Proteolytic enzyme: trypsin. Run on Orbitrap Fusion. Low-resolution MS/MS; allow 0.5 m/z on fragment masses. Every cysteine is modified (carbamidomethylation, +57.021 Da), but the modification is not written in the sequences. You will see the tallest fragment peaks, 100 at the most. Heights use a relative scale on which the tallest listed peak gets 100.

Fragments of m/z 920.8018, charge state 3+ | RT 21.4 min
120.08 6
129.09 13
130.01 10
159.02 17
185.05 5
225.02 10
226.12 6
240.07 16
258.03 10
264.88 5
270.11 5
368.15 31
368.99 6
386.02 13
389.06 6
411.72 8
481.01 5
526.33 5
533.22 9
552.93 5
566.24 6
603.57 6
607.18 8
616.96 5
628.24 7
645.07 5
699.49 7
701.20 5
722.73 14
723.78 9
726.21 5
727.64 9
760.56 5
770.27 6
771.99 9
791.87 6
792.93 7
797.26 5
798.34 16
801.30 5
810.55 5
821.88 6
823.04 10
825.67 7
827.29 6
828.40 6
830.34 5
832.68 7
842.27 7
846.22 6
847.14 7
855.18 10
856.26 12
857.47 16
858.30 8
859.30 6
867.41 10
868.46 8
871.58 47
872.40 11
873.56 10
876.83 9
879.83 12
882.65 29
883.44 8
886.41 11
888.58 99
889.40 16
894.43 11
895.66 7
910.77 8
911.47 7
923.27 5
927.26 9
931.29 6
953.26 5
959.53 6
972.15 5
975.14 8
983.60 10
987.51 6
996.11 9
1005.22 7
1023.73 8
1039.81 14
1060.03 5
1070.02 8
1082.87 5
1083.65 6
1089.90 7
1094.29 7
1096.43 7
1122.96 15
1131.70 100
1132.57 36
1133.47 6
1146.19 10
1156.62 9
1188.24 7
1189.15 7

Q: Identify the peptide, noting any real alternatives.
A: EQQLPSSSTSGNFGNQNKPILSGITR 99%

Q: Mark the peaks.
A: 120.08 = immonium F | 240.07 = b2-H2O | 258.03 = b2 | 368.15 = b3-H2O | 386.02 = b3 | 389.06 = y3 | 533.22 = y5 | 628.24 = y6-H2O | 699.49 = y13++ | 770.27 = b7 | 823.04 = b16-H2O++ | 856.26 = y8 | 857.47 = b8 | 879.83 = b17-H2O++ | 888.58 = b17++ | 996.11 = y19++ | 1039.81 = y20++ | 1131.70 = y22++